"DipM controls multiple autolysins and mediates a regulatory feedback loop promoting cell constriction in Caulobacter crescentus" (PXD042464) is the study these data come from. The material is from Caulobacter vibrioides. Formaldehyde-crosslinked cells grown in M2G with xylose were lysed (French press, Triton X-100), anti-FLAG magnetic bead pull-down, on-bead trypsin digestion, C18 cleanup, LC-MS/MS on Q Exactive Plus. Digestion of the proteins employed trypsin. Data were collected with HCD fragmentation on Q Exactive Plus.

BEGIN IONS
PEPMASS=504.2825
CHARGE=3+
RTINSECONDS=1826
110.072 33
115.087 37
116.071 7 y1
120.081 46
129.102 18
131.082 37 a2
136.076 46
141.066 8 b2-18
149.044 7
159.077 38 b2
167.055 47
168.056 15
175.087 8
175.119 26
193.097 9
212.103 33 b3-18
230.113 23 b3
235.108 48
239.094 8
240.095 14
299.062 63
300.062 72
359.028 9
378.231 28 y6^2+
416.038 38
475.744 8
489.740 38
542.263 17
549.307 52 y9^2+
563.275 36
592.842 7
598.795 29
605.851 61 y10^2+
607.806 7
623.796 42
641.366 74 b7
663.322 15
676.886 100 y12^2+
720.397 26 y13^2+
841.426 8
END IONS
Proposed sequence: ASAAIQVDRDIVRP 0.99
Elemental formula: C64H111N21O21; Organism: Caulobacter vibrioides; Observed mass: 1509.826 Da; Order not fixed by the main ion series: Q6-V7, R9-R13